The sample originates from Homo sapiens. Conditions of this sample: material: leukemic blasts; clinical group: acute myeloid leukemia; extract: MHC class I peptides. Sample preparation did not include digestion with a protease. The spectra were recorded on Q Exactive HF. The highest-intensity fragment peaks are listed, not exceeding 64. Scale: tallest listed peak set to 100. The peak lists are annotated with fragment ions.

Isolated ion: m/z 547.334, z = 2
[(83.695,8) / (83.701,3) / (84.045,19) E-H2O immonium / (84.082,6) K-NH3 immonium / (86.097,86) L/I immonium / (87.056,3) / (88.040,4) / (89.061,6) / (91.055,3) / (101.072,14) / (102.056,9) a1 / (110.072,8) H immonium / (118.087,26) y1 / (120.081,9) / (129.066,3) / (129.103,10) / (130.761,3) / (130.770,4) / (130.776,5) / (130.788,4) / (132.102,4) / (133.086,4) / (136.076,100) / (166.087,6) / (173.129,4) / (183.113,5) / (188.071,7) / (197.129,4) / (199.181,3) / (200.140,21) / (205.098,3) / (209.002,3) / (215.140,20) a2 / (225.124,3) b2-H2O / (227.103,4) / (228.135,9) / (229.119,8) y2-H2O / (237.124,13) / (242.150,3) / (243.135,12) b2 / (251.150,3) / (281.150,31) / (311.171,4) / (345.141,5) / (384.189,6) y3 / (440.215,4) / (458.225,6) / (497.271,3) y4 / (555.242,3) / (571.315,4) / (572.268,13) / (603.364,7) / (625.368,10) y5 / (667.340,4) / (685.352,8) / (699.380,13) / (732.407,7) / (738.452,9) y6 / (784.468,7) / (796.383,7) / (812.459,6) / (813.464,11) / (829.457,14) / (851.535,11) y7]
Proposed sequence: ELLLKIHEV, probability 99%
Modifications: none
Formula: C51H88N12O14
Monoisotopic mass: 1092.6543 Da
Share of listed intensity explained: 36%
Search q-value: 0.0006
Protein: Caspase-6 (CASP6, P55212)
Residues: 95-103
Protein's organism: Homo sapiens